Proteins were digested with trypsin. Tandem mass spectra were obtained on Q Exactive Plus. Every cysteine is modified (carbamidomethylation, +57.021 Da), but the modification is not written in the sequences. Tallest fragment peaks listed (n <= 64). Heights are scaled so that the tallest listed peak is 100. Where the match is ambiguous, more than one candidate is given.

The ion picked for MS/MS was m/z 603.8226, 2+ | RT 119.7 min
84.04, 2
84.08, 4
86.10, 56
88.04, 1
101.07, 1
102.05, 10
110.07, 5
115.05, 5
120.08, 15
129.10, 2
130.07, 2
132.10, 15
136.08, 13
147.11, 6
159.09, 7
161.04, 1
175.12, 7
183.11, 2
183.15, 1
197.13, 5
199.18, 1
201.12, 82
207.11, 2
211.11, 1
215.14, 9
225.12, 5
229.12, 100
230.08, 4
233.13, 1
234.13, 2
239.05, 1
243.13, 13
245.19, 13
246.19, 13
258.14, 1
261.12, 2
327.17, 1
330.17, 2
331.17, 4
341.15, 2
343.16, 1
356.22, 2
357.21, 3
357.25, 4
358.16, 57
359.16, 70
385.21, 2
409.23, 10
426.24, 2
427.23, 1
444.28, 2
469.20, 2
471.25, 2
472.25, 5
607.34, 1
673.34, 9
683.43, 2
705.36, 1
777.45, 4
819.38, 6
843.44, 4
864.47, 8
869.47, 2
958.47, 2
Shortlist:
#1 (+43.01)-ADLSGLYSPIK: more likely than not, 75%
Marked peaks:
  86.10 Imm-L/I
  136.08 Imm-Y
  864.47 y8
  147.11 y1
  115.05 b1
  357.25 y3
  777.45 y7
  230.08 b2
  84.08 Imm-K-NH3
  129.10 y1-H2O
  469.20 b5-H2O
  444.28 y4
  88.04 Imm-D
  343.16 b3
  607.34 y5